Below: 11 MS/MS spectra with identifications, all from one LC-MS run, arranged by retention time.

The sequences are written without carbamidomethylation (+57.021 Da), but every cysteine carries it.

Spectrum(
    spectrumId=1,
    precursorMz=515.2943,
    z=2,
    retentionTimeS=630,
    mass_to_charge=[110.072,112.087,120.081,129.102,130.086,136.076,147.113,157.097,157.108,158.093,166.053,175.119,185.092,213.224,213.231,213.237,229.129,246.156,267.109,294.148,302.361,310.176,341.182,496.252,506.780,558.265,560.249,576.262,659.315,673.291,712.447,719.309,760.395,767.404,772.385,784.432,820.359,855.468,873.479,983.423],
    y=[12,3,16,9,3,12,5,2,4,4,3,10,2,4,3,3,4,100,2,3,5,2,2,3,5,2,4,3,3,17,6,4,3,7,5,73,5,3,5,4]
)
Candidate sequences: {"RLVVSGGDAR": "90%"}
Explained peaks: y1 +R (175.119), y2 +A (246.156), y8 (760.395), y9 +L (873.479), b8 (784.432), b9 +A (855.468), y1-18 (157.108), y1-17 (158.093), y2-17 (229.129), b8-17 (767.404), parent-17^2 (506.780), imm R-17 (112.087)
Probably mixed in: TREGNDFYHEM(ox)K [z=3] - y1 (147.113), y2 (294.148), b5 (558.265), y4 (560.249), b6 (673.291), b7 (820.359), b8 (983.423)

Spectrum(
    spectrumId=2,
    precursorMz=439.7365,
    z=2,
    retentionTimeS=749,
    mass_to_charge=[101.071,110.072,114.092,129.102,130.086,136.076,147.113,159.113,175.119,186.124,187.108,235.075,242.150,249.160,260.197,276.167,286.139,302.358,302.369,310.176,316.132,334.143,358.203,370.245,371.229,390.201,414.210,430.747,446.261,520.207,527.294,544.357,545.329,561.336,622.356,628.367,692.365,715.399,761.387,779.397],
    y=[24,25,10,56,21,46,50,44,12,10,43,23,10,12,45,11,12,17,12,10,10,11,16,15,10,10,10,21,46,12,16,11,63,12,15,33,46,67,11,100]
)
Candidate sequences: {"VSM(ox)VGEIK": "99%"}
Explained peaks: y1 +K (147.113), y2 +I (260.197), y4 +GE (446.261), y5 +V (545.329), y6 +M(ox) (692.365), y7 +S (779.397), y7^2 (390.201), b2 +VS (187.108), b3 +M(ox) (334.143), y1-18 (129.102), y1-17 (130.086), y3-18 (371.229), y6-64 (628.367), y7-64 (715.399), y7-18 (761.387), y7-64^2 (358.203), b3-18 (316.132), a2 (159.113), internal SM(ox) (235.075), internal VGE (286.139)

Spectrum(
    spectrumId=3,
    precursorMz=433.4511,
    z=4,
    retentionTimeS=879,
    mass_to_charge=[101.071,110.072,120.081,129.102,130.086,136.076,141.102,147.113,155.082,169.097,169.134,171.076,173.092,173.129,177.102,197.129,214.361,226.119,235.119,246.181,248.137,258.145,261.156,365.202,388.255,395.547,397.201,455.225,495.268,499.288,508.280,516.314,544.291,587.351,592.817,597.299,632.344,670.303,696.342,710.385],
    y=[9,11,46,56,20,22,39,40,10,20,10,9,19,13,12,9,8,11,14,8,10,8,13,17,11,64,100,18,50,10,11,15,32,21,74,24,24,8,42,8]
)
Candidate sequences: {"KNPDM(ox)GFDDSIPHNK": "90%"}
Explained peaks: y1 +K (147.113), y2 +N (261.156), y4 +PH (495.268), y4^2 (248.137), b4 (455.225), y1-18 (129.102), y1-17 (130.086), b2-17 (226.119), imm H (110.072), imm F (120.081)

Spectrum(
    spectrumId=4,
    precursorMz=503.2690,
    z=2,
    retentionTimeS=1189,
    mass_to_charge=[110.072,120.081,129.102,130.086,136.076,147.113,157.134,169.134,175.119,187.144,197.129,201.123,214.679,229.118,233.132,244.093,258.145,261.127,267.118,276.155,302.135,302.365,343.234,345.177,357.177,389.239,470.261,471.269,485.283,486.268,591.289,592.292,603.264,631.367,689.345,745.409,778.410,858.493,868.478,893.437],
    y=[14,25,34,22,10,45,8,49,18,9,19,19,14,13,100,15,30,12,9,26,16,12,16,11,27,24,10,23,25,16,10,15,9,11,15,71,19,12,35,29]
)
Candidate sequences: {"M(ox)INELIEK": "99%"}
Explained peaks: y1 +K (147.113), y2 +E (276.155), y3 +I (389.239), y5 +EL (631.367), y6 +N (745.409), y7 +I (858.493), b2 +M(ox)I (261.127), y1-18 (129.102), y1-17 (130.086), y2-18 (258.145), b2-64 (197.129), a2 (233.132), parent-64^2 (471.269), internal INE (357.177), internal INEL (470.261)

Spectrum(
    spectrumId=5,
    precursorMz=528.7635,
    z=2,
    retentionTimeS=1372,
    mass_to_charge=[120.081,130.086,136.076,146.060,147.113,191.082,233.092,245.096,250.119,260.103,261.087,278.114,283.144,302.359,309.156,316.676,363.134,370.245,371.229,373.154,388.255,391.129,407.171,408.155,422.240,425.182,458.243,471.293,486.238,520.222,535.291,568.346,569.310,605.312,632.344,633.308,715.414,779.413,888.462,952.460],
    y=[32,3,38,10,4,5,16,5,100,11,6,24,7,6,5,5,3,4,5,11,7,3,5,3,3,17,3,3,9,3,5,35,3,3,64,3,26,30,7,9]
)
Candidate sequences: {"NYFPM(ox)QIK": "99%"}
Explained peaks: y1 +K (147.113), y3 +QI (388.255), y4 +M(ox) (535.291), y5 +P (632.344), y5^2 (316.676), y6 +F (779.413), b2 +NY (278.114), b3 +F (425.182), y1-17 (130.086), y3-18 (370.245), y3-17 (371.229), y4-64 (471.293), y5-64 (568.346), y6-64 (715.414), b2-18 (260.103), b2-17 (261.087), b3-18 (407.171), b3-17 (408.155), a2 (250.119), internal PM(ox) (245.096), internal PM(ox)Q (373.154), internal PM(ox)QI (486.238), internal FPM(ox)Q (520.222), imm F (120.081), imm Y (136.076)

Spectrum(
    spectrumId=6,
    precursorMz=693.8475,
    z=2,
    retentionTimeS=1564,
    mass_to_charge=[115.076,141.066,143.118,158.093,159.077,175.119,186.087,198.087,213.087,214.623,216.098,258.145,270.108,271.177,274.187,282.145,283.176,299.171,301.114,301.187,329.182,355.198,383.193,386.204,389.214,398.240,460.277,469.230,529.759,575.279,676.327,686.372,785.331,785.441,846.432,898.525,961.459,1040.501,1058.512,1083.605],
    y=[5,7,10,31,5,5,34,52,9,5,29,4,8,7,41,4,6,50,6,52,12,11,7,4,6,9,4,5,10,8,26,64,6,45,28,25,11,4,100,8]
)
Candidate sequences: {"ASGLPDGITADDVR": "99%"}
Explained peaks: y1 +R (175.119), y2 +V (274.187), y3 +D (389.214), y5 +AD (575.279), y6 +T (676.327), y8 +GI (846.432), y9 +D (961.459), y10 +P (1058.512), y10^2 (529.759), b2 +AS (159.077), b3 +G (216.098), b4 +L (329.182), y1-17 (158.093), y7-18^2 (386.204), y10-18 (1040.501), b2-18 (141.066), b3-18 (198.087), a4 (301.187), internal PD (213.087), internal SGL (258.145), internal PDG (270.108), internal SGLP (355.198), internal GLPD (383.193)

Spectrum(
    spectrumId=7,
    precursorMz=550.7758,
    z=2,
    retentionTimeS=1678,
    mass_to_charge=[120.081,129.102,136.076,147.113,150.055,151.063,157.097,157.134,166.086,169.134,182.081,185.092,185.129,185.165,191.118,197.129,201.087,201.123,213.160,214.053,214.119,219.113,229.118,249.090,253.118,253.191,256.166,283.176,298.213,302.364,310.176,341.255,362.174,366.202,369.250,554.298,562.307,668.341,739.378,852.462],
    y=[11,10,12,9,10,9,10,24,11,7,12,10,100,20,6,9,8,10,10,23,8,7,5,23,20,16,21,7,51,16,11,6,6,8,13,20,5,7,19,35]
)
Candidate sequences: {"TM(ox)LANPFYK": "99%"}
Explained peaks: y1 +K (147.113), y2 +Y (310.176), y4 +PF (554.298), y5 +N (668.341), y6 +A (739.378), y7 +L (852.462), b2 +TM(ox) (249.090), b3 +L (362.174), y1-18 (129.102), b2-64 (185.092), imm F (120.081), imm Y (136.076)

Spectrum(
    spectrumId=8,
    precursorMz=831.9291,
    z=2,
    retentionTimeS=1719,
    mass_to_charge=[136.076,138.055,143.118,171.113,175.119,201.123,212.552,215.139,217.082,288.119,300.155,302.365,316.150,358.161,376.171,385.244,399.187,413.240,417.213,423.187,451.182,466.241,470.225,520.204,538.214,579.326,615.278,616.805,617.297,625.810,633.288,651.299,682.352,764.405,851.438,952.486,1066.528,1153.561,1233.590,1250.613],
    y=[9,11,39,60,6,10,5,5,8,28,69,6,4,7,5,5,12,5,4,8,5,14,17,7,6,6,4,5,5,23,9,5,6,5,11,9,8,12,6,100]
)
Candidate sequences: {"GIELPSNTSNAIYQR": "99%"}
Explained peaks: y1 +R (175.119), y3 +YQ (466.241), y4 +I (579.326), y6 +NA (764.405), y7 +S (851.438), y8 +T (952.486), y9 +N (1066.528), y10 +S (1153.561), y11 +P (1250.613), y11^2 (625.810), y12^2 +L (682.352), b2 +GI (171.113), b3 +E (300.155), b4 +L (413.240), y7-18^2 (417.213), y11-17 (1233.590), y11-18^2 (616.805), y11-17^2 (617.297), a2 (143.118), a4 (385.244), imm Y (136.076)

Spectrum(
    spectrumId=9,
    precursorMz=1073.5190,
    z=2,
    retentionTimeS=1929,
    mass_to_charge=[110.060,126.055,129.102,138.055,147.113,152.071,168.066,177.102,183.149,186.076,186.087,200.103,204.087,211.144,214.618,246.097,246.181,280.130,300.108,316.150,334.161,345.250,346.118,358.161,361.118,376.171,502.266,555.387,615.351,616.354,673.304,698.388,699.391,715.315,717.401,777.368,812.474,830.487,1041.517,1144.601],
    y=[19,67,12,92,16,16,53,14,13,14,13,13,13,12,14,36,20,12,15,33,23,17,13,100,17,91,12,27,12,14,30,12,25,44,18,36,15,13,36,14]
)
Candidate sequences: {"GQCAELCGINHGFM(ox)PIVVK": "90%"}
Explained peaks: y1 +K (147.113), y2 +V (246.181), y3 +V (345.250), y5 +PI (555.387), b2 +GQ (186.087), b3 +C (346.118), y1-18 (129.102), parent-64^2 (1041.517)

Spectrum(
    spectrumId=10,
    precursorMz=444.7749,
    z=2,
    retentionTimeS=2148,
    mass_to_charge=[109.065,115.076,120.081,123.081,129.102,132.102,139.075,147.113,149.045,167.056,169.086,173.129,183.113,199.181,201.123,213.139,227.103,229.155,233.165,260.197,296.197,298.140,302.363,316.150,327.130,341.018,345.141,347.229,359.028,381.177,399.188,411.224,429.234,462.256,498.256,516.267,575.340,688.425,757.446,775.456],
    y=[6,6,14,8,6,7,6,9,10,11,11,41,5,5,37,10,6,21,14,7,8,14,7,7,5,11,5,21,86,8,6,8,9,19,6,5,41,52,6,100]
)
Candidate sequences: {"ISILDSLK": "99%"}
Explained peaks: y1 +K (147.113), y2 +L (260.197), y3 +S (347.229), y4 +D (462.256), y5 +L (575.340), y6 +I (688.425), y7 +S (775.456), b2 +IS (201.123), y1-18 (129.102), y7-18 (757.446), b2-18 (183.113), b3-18 (296.197), a2 (173.129), internal LDS-18 (298.140), internal LDS (316.150), internal SILD (429.234)

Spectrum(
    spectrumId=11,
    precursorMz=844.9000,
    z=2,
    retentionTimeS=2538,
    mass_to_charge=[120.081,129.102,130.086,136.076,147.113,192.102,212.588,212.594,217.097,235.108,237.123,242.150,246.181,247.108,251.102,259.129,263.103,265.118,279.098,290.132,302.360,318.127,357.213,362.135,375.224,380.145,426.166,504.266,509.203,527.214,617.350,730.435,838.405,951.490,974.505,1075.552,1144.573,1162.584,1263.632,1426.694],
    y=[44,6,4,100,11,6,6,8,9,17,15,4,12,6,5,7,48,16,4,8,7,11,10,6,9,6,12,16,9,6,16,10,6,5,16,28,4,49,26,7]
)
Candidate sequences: {"FDYTSTEDILEEVK": "99%"}
Explained peaks: y1 +K (147.113), y2 +V (246.181), y3 +E (375.224), y4 +E (504.266), y5 +L (617.350), y6 +I (730.435), y8 +ED (974.505), y9 +T (1075.552), y10 +S (1162.584), y11 +T (1263.632), y12 +Y (1426.694), b2 +FD (263.103), b3 +Y (426.166), b4 +T (527.214), y1-18 (129.102), y1-17 (130.086), y3-18 (357.213), y10-18 (1144.573), b4-18 (509.203), a2 (235.108), internal YT-28 (237.123), internal YT-18 (247.108), internal DY-28 (251.102), internal YT (265.118), internal DY (279.098), internal TST (290.132), internal STE (318.127), internal DYT-18 (362.135), internal DYT (380.145), imm F (120.081), imm Y (136.076)

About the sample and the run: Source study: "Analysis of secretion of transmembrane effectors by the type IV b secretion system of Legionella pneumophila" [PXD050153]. Organism(s): Legionella pneumophila. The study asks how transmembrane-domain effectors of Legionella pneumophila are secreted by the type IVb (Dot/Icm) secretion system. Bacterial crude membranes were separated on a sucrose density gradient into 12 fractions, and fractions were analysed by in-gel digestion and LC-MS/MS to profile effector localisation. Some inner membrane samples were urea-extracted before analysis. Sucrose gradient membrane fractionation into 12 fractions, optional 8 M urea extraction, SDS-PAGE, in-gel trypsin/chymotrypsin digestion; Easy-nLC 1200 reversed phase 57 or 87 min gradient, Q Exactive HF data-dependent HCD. Proteins were digested with trypsin. Fragmentation technique: HCD.